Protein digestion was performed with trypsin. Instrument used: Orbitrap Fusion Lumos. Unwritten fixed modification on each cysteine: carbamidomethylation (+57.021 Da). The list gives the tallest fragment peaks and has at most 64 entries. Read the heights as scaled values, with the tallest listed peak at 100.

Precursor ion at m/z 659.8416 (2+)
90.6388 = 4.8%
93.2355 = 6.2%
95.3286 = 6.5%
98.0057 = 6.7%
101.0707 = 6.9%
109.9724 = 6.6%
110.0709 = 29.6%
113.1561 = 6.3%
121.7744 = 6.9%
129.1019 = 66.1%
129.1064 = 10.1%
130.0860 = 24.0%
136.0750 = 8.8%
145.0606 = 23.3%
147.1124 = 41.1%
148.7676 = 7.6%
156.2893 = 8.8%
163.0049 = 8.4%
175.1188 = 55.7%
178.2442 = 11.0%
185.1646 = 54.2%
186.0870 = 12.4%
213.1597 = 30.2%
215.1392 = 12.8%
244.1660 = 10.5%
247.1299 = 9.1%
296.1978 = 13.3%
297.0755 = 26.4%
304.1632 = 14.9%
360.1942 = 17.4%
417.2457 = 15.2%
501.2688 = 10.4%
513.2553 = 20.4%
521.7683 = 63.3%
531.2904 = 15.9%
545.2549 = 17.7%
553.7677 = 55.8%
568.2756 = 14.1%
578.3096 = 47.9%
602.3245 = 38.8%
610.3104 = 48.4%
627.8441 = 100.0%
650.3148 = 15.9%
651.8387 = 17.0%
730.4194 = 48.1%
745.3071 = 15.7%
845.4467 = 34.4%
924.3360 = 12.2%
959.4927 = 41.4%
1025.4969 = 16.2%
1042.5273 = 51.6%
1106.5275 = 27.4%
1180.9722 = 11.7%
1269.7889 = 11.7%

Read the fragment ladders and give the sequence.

With m/z 659.8416 and charge 2+, the precursor has a neutral mass of 1317.669 Da.

Starting from water plus a proton (19.018), the y series reads from the C-terminus:
y1 175.1188: +156.1010 = R
y2 304.1632: +129.0444 = E
y3 417.2457: +113.0825 = L/I
y4 531.2904: +114.0447 = N
y5 602.3245: +71.0341 = A
y6 730.4194: +128.0949 = K
y7 845.4467: +115.0273 = D
y8 959.4927: +114.0460 = N
y9 1106.5275: +147.0348 = M(+15.99)
Subtract the last y ion from the whole peptide (MH+): 212.15 = a gap (could be L/I + V, in either order)

b ladder (N-terminus first), start = proton (1.007):
b2 213.1597: +212.1524 = a gap (could be L/I + V, in either order)
b3 360.1942: +147.0345 = M(+15.99)

Sequence with mass gaps: {212.1524}M[Oxidation]NDKANLER. Read L as L or I.

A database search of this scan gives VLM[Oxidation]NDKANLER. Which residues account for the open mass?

212.1524 = VL (calculated 212.152)
The peptide's calculated mass is 1317.671 Da.

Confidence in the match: 99%
Interpreted peaks:
175.1188,y1
185.1646,a2
213.1597,b2
296.1978,b3-CH4SO
304.1632,y2
360.1942,b3
417.2457,y3
521.7683,y9-CH4SO^2
531.2904,y4
545.2549,y9-NH3^2
553.7677,y9^2
578.3096,y10-CH4SO^2
602.3245,y5
610.3104,y10^2
627.8441,prec-CH4SO^2
730.4194,y6
845.4467,y7
959.4927,y8
1042.5273,y9-CH4SO
1106.5275,y9